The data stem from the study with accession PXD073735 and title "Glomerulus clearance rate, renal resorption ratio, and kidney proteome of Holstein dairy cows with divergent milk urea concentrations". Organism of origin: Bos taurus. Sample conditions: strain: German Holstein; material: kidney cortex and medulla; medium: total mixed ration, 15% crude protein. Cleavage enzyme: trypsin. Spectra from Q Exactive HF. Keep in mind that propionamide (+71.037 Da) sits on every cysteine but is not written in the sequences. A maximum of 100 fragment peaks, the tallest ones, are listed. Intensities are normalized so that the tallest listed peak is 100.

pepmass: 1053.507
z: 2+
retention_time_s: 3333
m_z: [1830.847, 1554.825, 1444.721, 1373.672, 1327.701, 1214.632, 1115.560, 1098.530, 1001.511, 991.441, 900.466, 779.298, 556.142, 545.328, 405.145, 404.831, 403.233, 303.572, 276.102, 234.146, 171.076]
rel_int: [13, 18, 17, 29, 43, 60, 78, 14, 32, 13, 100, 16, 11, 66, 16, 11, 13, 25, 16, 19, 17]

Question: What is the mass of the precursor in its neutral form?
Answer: It comes to 2104.999 Da, via (m/z − 1.00728) × 2.

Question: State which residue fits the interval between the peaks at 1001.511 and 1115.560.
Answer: Subtraction gives 114.049, which matches the residue mass of asparagine (N) (114.043).

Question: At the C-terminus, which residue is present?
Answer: Lysine [K].

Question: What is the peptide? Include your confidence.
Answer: TCEM(+15.99)GGLLVNTPEEPTLSK
Confidence: 0.99

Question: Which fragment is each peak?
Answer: y2 (234.146) | y5 (545.328) | y8 (900.466) | y9 (1001.511) | y10 (1115.560) | y11 (1214.632) | y12 (1327.701) | y15 (1554.825) | b2 (276.102) | b3 (405.145) | b7 (779.298) | b9 (991.441) | y10-NH3 (1098.530)

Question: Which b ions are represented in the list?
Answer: b2, b3, b7 and b9.

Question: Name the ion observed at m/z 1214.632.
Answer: The ion observed at m/z 1214.632 is y11. It represents the last 11 residues (VNTPEEPTLSK), charge 1+.

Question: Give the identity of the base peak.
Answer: m/z 900.466, ion y8, the last 8 residues (PEEPTLSK), charge 1+.